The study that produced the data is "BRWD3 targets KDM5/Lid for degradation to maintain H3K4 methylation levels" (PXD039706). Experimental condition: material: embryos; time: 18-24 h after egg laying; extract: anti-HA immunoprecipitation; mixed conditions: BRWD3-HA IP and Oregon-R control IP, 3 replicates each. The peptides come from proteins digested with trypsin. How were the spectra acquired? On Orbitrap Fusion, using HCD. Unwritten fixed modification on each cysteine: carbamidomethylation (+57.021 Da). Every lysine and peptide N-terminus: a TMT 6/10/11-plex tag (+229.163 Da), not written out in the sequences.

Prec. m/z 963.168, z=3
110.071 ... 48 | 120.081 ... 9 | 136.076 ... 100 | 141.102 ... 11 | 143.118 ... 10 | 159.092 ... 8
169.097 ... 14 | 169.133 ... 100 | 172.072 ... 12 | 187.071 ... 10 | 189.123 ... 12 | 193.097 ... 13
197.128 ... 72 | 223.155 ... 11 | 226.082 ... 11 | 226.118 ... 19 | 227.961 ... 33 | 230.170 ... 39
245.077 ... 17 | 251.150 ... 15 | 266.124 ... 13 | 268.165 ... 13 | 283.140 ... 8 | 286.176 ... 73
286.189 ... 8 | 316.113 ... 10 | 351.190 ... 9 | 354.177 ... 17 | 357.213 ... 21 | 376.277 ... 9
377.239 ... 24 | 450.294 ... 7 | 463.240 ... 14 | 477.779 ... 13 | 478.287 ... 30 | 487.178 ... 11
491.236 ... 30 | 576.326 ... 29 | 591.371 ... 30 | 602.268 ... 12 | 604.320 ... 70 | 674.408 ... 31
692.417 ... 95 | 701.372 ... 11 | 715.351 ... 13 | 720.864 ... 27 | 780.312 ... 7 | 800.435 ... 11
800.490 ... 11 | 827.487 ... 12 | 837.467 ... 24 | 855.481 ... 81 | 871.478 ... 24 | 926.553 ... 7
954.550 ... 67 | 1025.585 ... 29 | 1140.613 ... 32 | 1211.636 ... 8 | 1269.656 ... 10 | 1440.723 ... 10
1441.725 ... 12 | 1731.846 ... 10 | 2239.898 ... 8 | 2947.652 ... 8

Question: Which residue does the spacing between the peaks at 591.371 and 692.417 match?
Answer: The observed gap, 101.046, agrees with the residue mass of threonine (T), 101.048.

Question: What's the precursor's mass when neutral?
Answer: 2886.482 Da, which is the difference m/z − 1.00728 multiplied by 3.

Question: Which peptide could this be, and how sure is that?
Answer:
* FTITYVADENGYQPQGAHLPVAPVA, 99%

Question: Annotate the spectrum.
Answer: PV-CO internal 169.133; imm Y 136.076; b4 692.417; b5 855.481; y3 286.176; PV internal 197.128; PQGAHL internal 604.320; b6 954.550; imm H 110.071; cleaved tag 230.170; b8 1140.613; b4-H2O 674.408; b3 591.371; b2 478.287; PQGAH internal 491.236; b7 1025.585; b1 377.239; b5-H2O 837.467; y4 357.213; QP internal 226.118; DE internal 245.077; QPQ internal 354.177; HL internal 251.150; AP internal 169.097; y3-H2O 268.165; GAH internal 266.124; b11 iso1 1441.725; a5 827.487; NG internal 172.072; y2 189.123; AP-CO internal 141.102; HL-CO internal 223.155; AD internal 187.071; b9 1269.656; ADE internal 316.113; b13 1731.846; b11 1440.723; imm F 120.081; PQG internal 283.140; a2 450.294; a6 926.553

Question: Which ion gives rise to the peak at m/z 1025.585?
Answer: m/z 1025.585 = b7; the first 7 residues (FTITYVA), charge 1+.